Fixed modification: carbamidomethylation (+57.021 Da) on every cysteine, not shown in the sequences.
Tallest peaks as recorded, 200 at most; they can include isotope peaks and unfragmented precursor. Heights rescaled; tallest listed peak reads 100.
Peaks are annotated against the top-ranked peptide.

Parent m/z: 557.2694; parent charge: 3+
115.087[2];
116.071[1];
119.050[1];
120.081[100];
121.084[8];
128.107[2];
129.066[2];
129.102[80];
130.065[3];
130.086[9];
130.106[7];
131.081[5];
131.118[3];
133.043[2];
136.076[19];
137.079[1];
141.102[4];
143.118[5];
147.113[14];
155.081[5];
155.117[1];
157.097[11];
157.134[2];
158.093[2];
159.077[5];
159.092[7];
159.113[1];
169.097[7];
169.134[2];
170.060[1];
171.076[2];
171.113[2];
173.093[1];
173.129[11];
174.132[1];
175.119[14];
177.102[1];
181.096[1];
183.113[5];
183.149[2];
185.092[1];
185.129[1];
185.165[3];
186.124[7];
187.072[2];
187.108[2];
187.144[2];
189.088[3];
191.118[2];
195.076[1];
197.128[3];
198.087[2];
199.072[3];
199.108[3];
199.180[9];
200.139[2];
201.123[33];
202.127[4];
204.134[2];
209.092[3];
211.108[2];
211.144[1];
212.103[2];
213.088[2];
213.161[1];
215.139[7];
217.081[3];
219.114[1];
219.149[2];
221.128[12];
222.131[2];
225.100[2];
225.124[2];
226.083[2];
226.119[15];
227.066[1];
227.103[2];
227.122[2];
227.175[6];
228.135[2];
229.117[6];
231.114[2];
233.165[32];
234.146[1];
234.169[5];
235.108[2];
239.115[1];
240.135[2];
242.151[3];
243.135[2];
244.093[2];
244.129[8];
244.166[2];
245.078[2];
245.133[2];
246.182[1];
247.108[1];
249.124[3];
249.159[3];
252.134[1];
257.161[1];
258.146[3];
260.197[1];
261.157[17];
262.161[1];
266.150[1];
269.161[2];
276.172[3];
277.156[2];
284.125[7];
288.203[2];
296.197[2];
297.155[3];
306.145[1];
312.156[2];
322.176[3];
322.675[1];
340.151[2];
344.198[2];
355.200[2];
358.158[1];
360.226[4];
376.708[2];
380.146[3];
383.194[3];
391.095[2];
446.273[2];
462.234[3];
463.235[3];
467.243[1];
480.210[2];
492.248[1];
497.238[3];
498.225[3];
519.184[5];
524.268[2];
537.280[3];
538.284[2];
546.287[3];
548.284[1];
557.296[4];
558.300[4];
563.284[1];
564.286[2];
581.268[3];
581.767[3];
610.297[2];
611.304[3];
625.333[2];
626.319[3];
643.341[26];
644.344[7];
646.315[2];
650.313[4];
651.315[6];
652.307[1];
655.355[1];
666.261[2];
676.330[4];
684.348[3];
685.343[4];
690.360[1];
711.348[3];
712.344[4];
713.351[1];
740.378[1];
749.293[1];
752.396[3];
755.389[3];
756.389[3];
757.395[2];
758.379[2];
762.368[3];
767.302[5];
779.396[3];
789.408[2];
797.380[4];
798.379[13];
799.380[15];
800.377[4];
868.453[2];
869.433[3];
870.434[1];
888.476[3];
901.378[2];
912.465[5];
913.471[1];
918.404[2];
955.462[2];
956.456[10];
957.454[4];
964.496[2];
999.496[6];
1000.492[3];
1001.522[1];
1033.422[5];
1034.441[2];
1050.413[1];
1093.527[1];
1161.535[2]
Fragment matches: y1 +K at 147.113, y2++ +N at 131.081, y3 +V at 360.226, y5 +GE at 546.287, y6 +P at 643.341, y6++ at 322.176, y7 +D at 758.379, y8 +C at 918.404, y9 +D at 1033.422, y10 +K at 1161.535, y10++ at 581.268, b2 +FL at 261.157, b6 at 752.396, b6++ at 376.708, y1-H2O at 129.102, y1-NH3 at 130.086, y2-NH3 at 244.129, y6-H2O at 625.333, y6-NH3 at 626.319, y8-NH3 at 901.378, b3-H2O at 344.198, a2 at 233.165, internal PGE at 284.125, internal PGEV at 383.194, internal DCD at 391.095, internal TFKD at 492.248, internal PGEVN at 497.238, internal KDCD at 519.184, immonium F at 120.081, immonium C(cam) at 133.043, immonium F isotope at 121.084, y1-H2O isotope at 130.106, a2 isotope at 234.169, y2-NH3 isotope at 245.133, b2 isotope at 262.161, y6++ isotope at 322.675, y10++ isotope at 581.767, y6 isotope at 644.344
Plausible peptides:
1) FLTFKDCDPGEVNK (confidence 0.99)
Mods: only the fixed ones; Molecular formula: C74H112N18O24S; Theoretical neutral mass: 1668.7818 Da; Precursor mass error: +2.8 ppm; Share of listed intensity explained: 42%; Backbone bonds with an ion: 10 of 13; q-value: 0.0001; Protein: Large ribosomal subunit protein mL39 (MRPL39, Q9NYK5); Residues: 127-140; Observed mass: 1668.786 Da; Order not shown by the fragments: F1-L2, T3-F4, G10-E11

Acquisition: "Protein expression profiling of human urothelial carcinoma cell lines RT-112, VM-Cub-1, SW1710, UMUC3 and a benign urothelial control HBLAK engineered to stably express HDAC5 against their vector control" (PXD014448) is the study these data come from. The sample material stems from Homo sapiens. The study examines how stable lentiviral overexpression of HDAC5 changes the proteome of four urothelial carcinoma cell lines (RT112, VM-Cub-1, SW1710, UM-UC-3), each compared with its vector-only control. A benign immortalized urothelial cell line (HBLAK) with vector only was included as a non-cancerous reference. Sample details: strain: HBLAK; material: cultured cells; genotype: empty vector control; health: benign urothelial; medium: CnT-Prime epithelial culture medium. Digestion: trypsin. Data were collected with HCD fragmentation on Q Exactive.